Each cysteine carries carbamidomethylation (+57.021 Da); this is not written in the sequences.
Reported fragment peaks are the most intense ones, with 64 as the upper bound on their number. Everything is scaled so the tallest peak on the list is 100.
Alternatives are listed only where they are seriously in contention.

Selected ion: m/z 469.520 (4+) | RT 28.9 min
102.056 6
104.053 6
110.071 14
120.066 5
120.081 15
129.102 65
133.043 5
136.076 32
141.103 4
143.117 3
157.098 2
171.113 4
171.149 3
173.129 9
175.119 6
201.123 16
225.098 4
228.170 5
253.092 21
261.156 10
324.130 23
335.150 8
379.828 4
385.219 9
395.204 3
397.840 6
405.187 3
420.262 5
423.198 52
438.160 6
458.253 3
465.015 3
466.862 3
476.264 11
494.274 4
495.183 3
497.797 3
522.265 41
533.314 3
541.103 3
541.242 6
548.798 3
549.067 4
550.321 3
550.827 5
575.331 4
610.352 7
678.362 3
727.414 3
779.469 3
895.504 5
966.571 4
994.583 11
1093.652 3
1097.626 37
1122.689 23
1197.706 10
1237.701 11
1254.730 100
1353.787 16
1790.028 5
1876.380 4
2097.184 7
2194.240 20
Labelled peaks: 110.071 is immonium H | 129.102 is int VG-CO | 136.076 is immonium Y | 143.117 is int AV-CO | 157.098 is int VG | 171.113 is int AV | 225.098 is a2 | 228.170 is int KV | 253.092 is b2 | 261.156 is y2 | 324.130 is b3 | 395.204 is a4 | 405.187 is b4-H2O | 420.262 is int PPPK | 423.198 is b4 | 465.015 is p-H2O++++ | 476.264 is int GVYR | 494.274 is a5 | 522.265 is b5 | 548.798 is b10++ | 678.362 is b7 | 779.469 is y7 | 1197.706 is y10 | 1237.701 is y11-NH3 | 1254.730 is y11 | 1353.787 is y12
Peptide matches: {"DHAVVVGVYRPPPKVKN": 0.99}
Modifications: none; Chemical formula: C86H139N25O22; Theoretical neutral mass: 1874.0527 Da; Intensity explained: 62%; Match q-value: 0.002; Source protein: rRNA 2'-O-methyltransferase fibrillarin (Fbl, P35550); Location: 311-327; Species: Mus musculus; Neutral mass: 1874.051 Da; Order not fixed by the main ion series: D1-H2, V8-R10, P11-V15, K16-N17

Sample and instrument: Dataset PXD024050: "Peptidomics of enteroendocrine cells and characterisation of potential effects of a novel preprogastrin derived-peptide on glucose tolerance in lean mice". Organism of origin: Mus musculus. Peptidomics of mouse enteroendocrine cells (FACS-purified NeuroD1/YFP-positive cells), gastrointestinal tissue and primary intestinal culture supernatants to identify novel gut-derived peptides. Designs include regional comparison along the gut, basal versus forskolin/IBMX/glucose-stimulated secretion, and lean versus high fat diet-fed mice. Selected candidate peptides were then tested in vivo for effects on glucose tolerance. The peptides were analyzed without enzymatic digestion. Acquisition was done on Q Exactive.